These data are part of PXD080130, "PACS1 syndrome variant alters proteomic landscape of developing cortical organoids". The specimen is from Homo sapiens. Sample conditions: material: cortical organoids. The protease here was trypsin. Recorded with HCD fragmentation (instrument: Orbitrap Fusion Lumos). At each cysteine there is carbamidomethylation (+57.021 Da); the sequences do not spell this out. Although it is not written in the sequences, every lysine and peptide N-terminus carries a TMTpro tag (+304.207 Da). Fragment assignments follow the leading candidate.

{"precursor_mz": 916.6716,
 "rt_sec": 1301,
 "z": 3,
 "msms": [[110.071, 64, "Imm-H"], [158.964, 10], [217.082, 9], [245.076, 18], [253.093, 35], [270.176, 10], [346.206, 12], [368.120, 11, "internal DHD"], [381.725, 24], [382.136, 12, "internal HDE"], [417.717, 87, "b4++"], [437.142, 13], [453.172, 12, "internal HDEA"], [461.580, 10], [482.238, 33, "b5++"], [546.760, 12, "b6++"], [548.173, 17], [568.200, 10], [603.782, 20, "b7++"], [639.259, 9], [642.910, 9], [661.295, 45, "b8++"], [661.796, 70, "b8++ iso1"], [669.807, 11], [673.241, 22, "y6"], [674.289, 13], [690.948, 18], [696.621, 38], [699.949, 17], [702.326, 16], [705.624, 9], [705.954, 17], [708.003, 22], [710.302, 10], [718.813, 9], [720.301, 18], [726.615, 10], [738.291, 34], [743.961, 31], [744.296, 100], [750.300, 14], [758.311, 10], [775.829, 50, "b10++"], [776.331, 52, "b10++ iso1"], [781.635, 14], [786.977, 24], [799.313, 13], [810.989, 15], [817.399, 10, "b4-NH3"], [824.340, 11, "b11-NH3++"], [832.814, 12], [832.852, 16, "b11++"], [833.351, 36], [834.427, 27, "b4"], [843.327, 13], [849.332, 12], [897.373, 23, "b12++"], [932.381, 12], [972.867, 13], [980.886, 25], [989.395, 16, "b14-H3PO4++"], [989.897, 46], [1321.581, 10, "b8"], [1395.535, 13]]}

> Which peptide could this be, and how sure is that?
{"REEDEENDNDNES(+79.97)DHDEADS": "99%"}

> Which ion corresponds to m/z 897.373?
m/z 897.373 is labelled b12++, which refers to the first 12 residues (REEDEENDNDNE), charge 2+.

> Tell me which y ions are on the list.
y6.

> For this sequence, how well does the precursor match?
The calculated m/z is 916.6710, so the error is +0.6 ppm.